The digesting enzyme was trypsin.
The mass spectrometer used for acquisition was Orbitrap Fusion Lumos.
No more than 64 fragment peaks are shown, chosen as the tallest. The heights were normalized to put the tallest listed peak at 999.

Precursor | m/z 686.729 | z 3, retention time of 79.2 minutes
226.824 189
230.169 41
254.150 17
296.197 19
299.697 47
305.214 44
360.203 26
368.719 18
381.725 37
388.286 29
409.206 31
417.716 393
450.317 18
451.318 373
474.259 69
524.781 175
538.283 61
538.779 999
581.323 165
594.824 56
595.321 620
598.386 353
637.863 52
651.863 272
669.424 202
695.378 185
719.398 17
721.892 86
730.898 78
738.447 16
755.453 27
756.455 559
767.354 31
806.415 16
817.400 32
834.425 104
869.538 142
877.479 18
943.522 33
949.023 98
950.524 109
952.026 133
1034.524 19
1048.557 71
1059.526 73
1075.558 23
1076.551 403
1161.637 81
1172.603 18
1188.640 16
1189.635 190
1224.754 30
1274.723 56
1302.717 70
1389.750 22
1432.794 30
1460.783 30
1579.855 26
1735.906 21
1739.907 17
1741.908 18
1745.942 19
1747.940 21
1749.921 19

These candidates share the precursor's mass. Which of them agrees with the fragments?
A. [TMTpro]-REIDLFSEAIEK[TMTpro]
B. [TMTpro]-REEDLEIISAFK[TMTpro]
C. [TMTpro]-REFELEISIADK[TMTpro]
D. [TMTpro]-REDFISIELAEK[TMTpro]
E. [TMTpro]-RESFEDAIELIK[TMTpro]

Option B, [TMTpro]-REEDLEIISAFK[TMTpro]. Per candidate, the matched b and y ions number 1 for A, 22 for B, 1 for C, 1 for D and 1 for E.

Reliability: 99%
Peak labels: y2^2 299.697, whole tag 305.214, b3^2 360.203, b4-NH3^2 409.206, b4^2 417.716, y1 451.318, b5^2 474.259, b6^2 538.779, b7^2 595.321, y2 598.386, b8^2 651.863, y3 669.424, b9^2 695.378, b3 719.398, b10-H2O^2 721.892, b10^2 730.898, y4-H2O 738.447, y4 756.455, b4-NH3 817.400, b4 834.425, y5 869.538, a6 1048.557, b6-NH3 1059.526, b6 1076.551, a7 1161.637, b7-NH3 1172.603, b7 1189.635, y8 1224.754, a8 1274.723, b8 1302.717, b9 1389.750, a10 1432.794, b10 1460.783, y11-H2O 1579.855